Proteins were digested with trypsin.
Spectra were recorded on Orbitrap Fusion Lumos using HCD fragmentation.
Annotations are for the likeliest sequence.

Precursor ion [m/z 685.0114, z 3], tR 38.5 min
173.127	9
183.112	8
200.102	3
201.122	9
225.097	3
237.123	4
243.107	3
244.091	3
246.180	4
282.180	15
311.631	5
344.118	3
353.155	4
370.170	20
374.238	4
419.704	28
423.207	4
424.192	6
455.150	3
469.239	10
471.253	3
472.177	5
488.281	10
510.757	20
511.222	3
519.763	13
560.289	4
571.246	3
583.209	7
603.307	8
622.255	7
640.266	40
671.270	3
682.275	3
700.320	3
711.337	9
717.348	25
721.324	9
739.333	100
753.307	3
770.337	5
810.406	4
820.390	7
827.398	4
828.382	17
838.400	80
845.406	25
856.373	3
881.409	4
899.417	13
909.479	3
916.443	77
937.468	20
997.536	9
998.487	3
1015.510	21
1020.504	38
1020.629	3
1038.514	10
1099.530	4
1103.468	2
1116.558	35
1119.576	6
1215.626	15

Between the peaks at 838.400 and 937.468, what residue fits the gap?
The gap comes to 99.068. The residue that fits is valine (V), residue mass 99.068.

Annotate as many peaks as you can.
246.18 y2 +VK, 374.24 y3 +Q, 488.28 y4 +N, 603.31 y5 +D, 717.35 y6 +N, 845.41 y7 +Q, 423.21 y7++, 916.44 y8 +A, 1015.51 y9 +V, 1116.56 y10 +T, 1215.63 y11 +V, 225.10 b2 +HS, 353.16 b3 +Q, 424.19 b4 +A, 511.22 b5 +S, 640.27 b6 +E, 739.33 b7 +V, 370.17 b7++, 838.40 b8 +V, 419.70 b8++, 937.47 b9 +V, 469.24 b9++, 1038.51 b10 +T, 519.76 b10++, 471.25 y4-NH3, 700.32 y6-NH3, 827.40 y7-H2O, 828.38 y7-NH3, 899.42 y8-NH3, 998.49 y9-NH3, 1099.53 y10-NH3, 622.26 b6-H2O, 311.63 b6-H2O++, 721.32 b7-H2O, 820.39 b8-H2O, 1020.50 b10-H2O, 510.76 b10-H2O++, 1119.58 b11-H2O, 560.29 b11-H2O++, 711.34 a7, 810.41 a8, 909.48 a9, 173.13 internal VT-CO, 183.11 internal VT-H2O, 200.10 internal QA, 201.12 internal VT, 243.11 internal QN, 344.12 internal NDN, 472.18 internal QNDN

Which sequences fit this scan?
HSQASEVVVTVAQNDNQVK
P(correct): 99%

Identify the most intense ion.
The peak at m/z 739.333 is the ion b7, which here means the first 7 residues (HSQASEV), charge 1+.